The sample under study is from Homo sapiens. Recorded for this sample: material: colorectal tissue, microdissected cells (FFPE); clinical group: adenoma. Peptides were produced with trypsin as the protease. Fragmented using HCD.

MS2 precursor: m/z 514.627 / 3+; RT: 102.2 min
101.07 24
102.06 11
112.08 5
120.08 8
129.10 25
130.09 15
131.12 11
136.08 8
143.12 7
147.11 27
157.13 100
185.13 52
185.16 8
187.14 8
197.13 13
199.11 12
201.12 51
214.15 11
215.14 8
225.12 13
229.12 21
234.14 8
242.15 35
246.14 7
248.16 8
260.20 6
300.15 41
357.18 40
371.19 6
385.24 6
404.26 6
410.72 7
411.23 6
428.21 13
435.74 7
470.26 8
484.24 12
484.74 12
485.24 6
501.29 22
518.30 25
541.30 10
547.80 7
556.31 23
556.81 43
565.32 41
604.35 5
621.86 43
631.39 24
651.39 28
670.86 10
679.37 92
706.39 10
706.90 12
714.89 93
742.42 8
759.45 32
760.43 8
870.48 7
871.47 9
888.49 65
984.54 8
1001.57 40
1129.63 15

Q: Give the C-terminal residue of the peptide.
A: K, lysine.

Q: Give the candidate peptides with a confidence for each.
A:
1. LADIQIEQLNRTK (99%)

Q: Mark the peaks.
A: y1 = 147.11, y2 = 248.16, y3 = 404.26, y4 = 518.30, y5 = 631.39, y6 = 759.45, y7 = 888.49, y8 = 1001.57, y8(2+) = 501.29, y9 = 1129.63, y9(2+) = 565.32, y10(2+) = 621.86, y11(2+) = 679.37, y12(2+) = 714.89, b2 = 185.13, b3 = 300.15, b5 = 541.30, y1-H2O = 129.10, y1-NH3 = 130.09, y6-NH3 = 742.42, y7-H2O = 870.48, y7-H2O(2+) = 435.74, y8-NH3 = 984.54, y9-H2O(2+) = 556.31, y9-NH3(2+) = 556.81, y11-NH3(2+) = 670.86, a2 = 157.13, DI-CO internal = 201.12, IQ-CO internal = 214.15, DI internal = 229.12, IQ internal = 242.15, DIQ internal = 357.18, ADIQ internal = 428.21, DIQI internal = 470.26, EQLN internal = 485.24, immonium Q = 101.07, immonium E = 102.06